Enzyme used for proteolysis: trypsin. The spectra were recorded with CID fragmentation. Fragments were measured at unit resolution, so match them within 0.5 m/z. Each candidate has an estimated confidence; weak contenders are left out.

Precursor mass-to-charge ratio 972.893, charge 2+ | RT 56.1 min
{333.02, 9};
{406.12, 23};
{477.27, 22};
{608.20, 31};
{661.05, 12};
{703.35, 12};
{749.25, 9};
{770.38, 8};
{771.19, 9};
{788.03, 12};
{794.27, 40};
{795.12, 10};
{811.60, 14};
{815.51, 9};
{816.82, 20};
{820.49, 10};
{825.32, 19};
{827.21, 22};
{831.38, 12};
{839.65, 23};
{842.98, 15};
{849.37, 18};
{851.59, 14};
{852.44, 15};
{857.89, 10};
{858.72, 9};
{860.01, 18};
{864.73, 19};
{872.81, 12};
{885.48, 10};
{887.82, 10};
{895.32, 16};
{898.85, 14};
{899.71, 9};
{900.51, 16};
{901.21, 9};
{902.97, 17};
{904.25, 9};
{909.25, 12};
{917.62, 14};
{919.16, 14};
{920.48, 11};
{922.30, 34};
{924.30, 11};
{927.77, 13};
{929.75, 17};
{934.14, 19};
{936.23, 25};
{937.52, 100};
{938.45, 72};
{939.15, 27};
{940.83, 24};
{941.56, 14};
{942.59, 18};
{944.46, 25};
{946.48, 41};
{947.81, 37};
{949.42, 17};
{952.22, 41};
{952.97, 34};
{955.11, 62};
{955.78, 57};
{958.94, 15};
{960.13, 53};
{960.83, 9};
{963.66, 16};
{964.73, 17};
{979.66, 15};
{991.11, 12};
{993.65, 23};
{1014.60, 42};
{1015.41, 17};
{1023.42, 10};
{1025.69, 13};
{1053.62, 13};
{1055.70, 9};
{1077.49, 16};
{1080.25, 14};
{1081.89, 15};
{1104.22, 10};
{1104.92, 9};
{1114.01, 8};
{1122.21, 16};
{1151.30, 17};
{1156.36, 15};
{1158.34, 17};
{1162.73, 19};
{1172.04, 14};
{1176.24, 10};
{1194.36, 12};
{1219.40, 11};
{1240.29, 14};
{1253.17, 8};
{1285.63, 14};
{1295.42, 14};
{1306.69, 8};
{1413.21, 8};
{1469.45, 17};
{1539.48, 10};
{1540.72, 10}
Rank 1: C[+57.0215]QDEQQYAQWMAAC[+57.0215]R (very likely, 90%)
Mods: carbamidomethylation on C1 and carbamidomethylation on C14
Elemental formula: C79H117N25O27S3
Backbone bonds with an ion: 8 of 14
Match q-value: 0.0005
Fragment ions:
952.22: b7
794.27: y6
922.30: y7
608.20: y5
406.12: y3
477.27: y4
1151.30: b9
1156.36: y9
661.05: b5
1023.42: b8
1539.48: b12
795.12: y6 iso1
771.19: b6-H2O